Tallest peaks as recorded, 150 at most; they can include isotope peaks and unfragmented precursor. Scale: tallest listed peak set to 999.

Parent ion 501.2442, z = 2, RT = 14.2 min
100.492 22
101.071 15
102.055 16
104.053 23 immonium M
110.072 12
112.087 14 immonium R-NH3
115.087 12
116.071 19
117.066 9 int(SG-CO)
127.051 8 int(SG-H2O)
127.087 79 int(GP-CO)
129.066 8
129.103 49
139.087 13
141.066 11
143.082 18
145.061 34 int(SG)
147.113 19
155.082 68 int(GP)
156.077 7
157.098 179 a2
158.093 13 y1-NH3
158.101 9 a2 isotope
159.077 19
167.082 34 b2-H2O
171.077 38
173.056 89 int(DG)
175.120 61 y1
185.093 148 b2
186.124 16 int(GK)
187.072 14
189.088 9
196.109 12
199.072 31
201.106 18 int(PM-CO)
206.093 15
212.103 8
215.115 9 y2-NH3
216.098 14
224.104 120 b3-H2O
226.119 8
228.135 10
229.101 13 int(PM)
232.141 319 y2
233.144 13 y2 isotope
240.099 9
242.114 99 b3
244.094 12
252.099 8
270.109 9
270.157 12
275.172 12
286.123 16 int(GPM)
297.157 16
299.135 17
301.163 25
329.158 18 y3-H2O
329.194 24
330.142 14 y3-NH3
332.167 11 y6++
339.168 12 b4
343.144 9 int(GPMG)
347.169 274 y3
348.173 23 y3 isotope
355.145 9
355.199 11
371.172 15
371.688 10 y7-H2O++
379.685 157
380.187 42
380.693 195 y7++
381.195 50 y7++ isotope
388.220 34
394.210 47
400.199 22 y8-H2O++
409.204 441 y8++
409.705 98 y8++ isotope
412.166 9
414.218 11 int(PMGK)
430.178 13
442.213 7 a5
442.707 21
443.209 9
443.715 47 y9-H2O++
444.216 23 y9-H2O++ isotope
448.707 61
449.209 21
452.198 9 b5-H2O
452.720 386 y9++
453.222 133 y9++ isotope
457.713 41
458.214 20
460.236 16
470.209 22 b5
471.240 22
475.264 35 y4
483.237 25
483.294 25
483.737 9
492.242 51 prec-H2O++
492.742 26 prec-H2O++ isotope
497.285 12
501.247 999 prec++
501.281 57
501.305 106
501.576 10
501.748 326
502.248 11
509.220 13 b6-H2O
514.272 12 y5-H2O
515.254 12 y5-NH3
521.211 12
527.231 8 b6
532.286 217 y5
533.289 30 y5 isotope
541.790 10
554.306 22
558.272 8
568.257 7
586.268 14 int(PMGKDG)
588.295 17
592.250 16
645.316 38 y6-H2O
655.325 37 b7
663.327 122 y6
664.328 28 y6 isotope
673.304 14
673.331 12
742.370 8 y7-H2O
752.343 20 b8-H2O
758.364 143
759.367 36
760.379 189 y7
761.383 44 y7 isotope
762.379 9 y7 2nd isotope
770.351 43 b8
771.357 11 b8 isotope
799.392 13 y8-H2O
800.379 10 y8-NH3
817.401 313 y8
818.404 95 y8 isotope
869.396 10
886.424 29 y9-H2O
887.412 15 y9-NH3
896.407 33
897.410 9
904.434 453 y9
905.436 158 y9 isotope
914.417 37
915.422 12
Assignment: PSGPMGKDGR
Confidence in the match: near certain
Also possible: none
Formula: C40H68N14O14S
Error: -2.2 ppm
Bond coverage: 9 of 9
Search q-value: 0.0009
Observed mass: 1000.474 Da
Specificity: one end was not made by the enzyme
Stretches of unproven order: none

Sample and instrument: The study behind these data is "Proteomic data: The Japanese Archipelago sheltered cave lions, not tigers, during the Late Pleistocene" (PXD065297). Sample conditions: organism: Panthera tigris; material: bone; setting: modern museum specimen; extract: ammonium bicarbonate extraction, trypsin digestion. Protease used: trypsin. Instrument = Orbitrap Exploris 480; fragmentation = HCD.